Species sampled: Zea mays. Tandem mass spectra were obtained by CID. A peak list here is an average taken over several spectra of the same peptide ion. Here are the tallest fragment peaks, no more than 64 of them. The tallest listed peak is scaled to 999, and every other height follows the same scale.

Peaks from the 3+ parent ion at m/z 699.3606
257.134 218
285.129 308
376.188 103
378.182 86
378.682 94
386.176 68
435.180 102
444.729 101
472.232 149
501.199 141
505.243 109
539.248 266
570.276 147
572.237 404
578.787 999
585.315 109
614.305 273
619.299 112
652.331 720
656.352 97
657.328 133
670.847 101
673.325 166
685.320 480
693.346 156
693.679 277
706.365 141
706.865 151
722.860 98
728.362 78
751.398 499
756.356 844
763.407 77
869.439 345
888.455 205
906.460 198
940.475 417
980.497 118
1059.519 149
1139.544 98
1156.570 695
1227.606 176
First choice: HFTDAIALAPGNHVLYSNR
Estimated confidence: 99%
Chemical formula: C94H142N28O27; Calculated mass: 2095.0599 Da; Share of listed intensity explained: 93%
Matched peaks: 376.19 = y3 +SNR, 539.25 = y4 +Y, 652.33 = y5 +L, 751.40 = y6 +V, 888.46 = y7 +H, 444.73 = y7 2+, 1059.52 = y9 +GN, 1156.57 = y10 +P, 578.79 = y10 2+, 1227.61 = y11 +A, 614.31 = y11 2+, 670.85 = y12 2+ +L, 706.37 = y13 2+ +A, 906.46 = y17 2+, 285.13 = b2 +HF, 386.18 = b3 +T, 501.20 = b4 +D, 572.24 = b5 +A, 685.32 = b6 +I, 756.36 = b7 +A, 378.68 = b7 2+, 869.44 = b8 +L, 940.48 = b9 +A, 673.33 = b13 2+, 722.86 = b14 2+ +V, 1139.54 = y10-NH3, 570.28 = y10-NH3 2+, 257.13 = a2, 657.33 = a6, 728.36 = a7, 693.35 = precursor-H2O 3+, 693.68 = precursor-NH3 3+, 435.18 = int(FTDA), 505.24 = int(PGNHV), 706.87 = y13 2+ isotope